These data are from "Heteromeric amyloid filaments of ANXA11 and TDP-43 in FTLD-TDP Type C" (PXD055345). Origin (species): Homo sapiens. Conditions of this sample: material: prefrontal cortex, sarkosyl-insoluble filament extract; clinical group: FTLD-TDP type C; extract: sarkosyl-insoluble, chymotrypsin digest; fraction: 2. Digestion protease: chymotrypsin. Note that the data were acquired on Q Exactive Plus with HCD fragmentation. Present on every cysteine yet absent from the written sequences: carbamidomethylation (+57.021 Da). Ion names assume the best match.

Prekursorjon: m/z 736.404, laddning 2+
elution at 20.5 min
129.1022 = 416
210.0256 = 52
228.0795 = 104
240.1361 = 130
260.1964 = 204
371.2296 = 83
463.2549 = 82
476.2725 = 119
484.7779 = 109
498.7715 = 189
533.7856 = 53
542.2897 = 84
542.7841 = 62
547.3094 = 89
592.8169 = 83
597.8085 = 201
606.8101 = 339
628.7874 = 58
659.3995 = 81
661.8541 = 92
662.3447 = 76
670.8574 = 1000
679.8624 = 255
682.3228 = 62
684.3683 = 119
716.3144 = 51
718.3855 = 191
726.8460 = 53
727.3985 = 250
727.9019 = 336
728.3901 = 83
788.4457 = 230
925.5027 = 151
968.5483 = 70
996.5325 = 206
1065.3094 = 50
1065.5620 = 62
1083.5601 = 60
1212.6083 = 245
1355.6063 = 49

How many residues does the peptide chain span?
12 residues long.

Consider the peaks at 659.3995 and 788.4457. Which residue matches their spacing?
The interval measures 129.0462 and matches glutamate (E), residue mass 129.0426.

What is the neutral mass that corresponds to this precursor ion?
In daltons, 1470.793, from (m/z − 1.00728) × 2.

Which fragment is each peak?
y2+ +KL = 260.1964, y4+ +SE = 476.2725, y5+ +A = 547.3094, y6+ +H = 684.3683, b5+ = 659.3995, b6+ +E = 788.4457, b7+ +H = 925.5027, b7++ = 463.2549, b8+ +A = 996.5325, b8++ = 498.7715, b9++ +S = 542.2897, b10+ +E = 1212.6083, b10++ = 606.8101, b11++ +K = 670.8574, y3-H2O+ = 371.2296, b9-H2O+ = 1065.5620, b10-H2O++ = 597.8085, b11-H2O++ = 661.8541, b11-NH3++ = 662.3447, a8+ = 968.5483, precursor-H2O++ = 727.3985, precursor-H2O++ iso1 = 727.9019

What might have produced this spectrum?
KRQFVEHASEKL
Probability: 0.99

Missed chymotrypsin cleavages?
1: after F4.